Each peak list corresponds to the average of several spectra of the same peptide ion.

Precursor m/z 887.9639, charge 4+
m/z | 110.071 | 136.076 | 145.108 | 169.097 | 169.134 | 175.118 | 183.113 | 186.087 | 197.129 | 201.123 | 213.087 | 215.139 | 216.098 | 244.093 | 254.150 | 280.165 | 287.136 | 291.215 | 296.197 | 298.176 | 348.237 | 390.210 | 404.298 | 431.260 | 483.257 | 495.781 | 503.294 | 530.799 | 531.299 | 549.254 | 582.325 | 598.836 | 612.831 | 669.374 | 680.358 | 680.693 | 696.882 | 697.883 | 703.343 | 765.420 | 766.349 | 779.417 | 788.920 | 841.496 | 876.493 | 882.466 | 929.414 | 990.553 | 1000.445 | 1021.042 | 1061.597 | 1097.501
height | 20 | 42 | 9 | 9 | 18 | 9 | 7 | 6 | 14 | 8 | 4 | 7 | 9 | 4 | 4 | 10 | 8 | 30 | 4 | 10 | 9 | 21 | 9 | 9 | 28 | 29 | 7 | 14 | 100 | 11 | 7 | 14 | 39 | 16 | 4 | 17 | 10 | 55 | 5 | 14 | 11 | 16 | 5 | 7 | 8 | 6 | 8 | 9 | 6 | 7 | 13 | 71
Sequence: (itraq4)-MK(itraq4)EIAEAYLGYPVTNAVITVPAYFNDSQR, probability 90%
Matched intensity: 75%
Cleavages seen: 13 of 28
Peak annotations: y1 (175.118), y3 (390.210), y6 (766.349), y7 (929.414), y8 (1000.445), y9 (1097.501), y9++ (549.254), b5++ (431.260), b6 (990.553), b6++ (495.781), b7 (1061.597), b7++ (531.299), b8++ (612.831), b9++ (669.374), b10++ (697.883), b11++ (779.417), int(PA) (169.097), int(PV-CO) (169.134), int(VT-H2O) (183.113), int(NA) (186.087), int(PV) (197.129), int(VT) (201.123), int(IT) (215.139), int(TN) (216.098), int(PVT-H2O) (280.165), int(TNA) (287.136), int(PVT) (298.176), int(PVTNA) (483.257), int(PVTNAV) (582.325), imm. Y (136.076), tag ion (145.108)

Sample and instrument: The sample under study is from Plasmodium falciparum. Fragment ions were generated by HCD.